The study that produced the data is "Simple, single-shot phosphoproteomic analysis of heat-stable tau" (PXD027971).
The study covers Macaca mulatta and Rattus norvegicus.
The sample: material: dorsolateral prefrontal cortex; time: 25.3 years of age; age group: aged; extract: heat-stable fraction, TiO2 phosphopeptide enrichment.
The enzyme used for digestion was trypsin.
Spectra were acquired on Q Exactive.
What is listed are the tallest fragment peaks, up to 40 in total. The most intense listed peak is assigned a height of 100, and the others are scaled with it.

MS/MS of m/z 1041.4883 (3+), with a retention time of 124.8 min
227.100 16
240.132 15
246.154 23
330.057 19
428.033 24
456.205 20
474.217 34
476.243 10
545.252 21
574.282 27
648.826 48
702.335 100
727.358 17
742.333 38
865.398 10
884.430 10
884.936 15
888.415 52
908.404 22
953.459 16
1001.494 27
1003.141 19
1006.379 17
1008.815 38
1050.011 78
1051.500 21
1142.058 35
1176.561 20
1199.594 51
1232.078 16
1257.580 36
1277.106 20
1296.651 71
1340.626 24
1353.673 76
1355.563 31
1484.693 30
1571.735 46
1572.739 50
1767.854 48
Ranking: {"SEKEAQS[+79.9663]PSPPHPVSMGPPTLWPETEAR": 0.90}
Calculated mass: 3121.4216 Da
Intensity explained: 84%
Bond coverage: 15 of 27
Protein's organism: Macaca mulatta
Peaks accounted for:
227.100,internal-PE
246.154,y2
456.205,b4-18
474.217,b4
476.243,y4
545.252,b5
648.826,y11^2
702.335,y6
727.358,b14-98^2
742.333,b7-98
884.430,y16^2
884.936,y16^2 M+1
888.415,y7
1001.494,y8
1006.379,b9-18
1008.815,p-98^3
1050.011,y19^2
1142.058,y21^2
1176.561,y22-98^2
1199.594,y10
1257.580,b12-98
1296.651,y11
1340.626,y25-98^2
1353.673,y12
1355.563,b12
1484.693,y13
1571.735,y14
1572.739,y14 M+1
1767.854,y16